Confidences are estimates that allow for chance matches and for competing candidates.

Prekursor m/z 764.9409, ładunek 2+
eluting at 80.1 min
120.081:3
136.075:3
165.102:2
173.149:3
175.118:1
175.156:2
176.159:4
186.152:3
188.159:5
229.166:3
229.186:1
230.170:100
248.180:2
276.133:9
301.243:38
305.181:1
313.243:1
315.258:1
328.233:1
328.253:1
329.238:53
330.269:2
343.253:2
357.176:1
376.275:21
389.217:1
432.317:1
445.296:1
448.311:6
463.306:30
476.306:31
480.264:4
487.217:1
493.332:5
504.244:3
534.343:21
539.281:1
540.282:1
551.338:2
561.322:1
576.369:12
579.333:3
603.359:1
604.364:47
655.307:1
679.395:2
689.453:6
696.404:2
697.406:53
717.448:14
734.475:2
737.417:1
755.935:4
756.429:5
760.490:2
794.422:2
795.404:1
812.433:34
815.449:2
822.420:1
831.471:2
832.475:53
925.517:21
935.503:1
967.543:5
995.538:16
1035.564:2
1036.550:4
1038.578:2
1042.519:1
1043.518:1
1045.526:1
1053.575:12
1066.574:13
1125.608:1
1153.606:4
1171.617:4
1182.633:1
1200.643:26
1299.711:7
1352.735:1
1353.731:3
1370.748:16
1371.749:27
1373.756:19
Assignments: 376.275 [y1 +K[TMT6plex]]; 463.306 [y2 +S]; 534.343 [y3 +A]; 697.406 [y4 +Y]; 812.433 [y5 +D]; 925.517 [y6 +I]; 1053.575 [y7 +Q]; 1200.643 [y8 +F]; 329.238 [b1 +[TMT6plex]-V]; 476.306 [b2 +F]; 604.364 [b3 +Q]; 717.448 [b4 +I]; 832.475 [b5 +D]; 995.538 [b6 +Y]; 1066.574 [b7 +A]; 1153.606 [b8 +S]; 445.296 [y2-H2O]; 679.395 [y4-H2O]; 794.422 [y5-H2O]; 795.404 [y5-NH3]; 1035.564 [y7-H2O]; 1036.550 [y7-NH3]; 1182.633 [y8-H2O]; 815.449 [b5-NH3]; 301.243 [a1]; 448.311 [a2]; 576.369 [a3]; 689.453 [a4]; 967.543 [a6]; 1038.578 [a7]; 1125.608 [a8]; 755.935 [precursor-H2O++]; 756.429 [precursor-NH3++]; 276.133 [internal-FQ]; 357.176 [internal-QID]; 389.217 [internal-FQI]; 504.244 [internal-FQID]; 120.081 [imm F]; 136.075 [imm Y]; 230.170 [cleaved tag]
ID: [TMT6plex]-VFQIDYASK[TMT6plex]
ID confidence: 0.99
Mods: a TMT 6/10/11-plex tag on the N-terminus and a TMT 6/10/11-plex tag on K9
Formula: C66[13C]8H115N13[15N]2O19
Precursor mass error: -2.0 ppm
Bonds covered: 8 of 8
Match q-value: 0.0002
Source protein: Proteasome subunit alpha type-3 (Prosalpha7, Q9V5C6)
Location: 21-29
Organism: Drosophila melanogaster
Measured neutral mass: 1527.867 Da
Order not shown by the fragments: none

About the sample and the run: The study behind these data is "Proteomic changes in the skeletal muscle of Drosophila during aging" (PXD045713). organism=Drosophila melanogaster. The study asks how the skeletal muscle proteome of Drosophila changes with age, as part of work on the ubiquitin-conjugating enzyme UBE2D/eff in proteostasis. Thoraces from young (1-week) and old (8-week) male w1118 flies (5 biological replicates each) were TMT-labelled, pooled and fractionated, so every run holds all samples. The peptides result from digestion with trypsin. Fragment spectra were generated by HCD and measured on Orbitrap Fusion.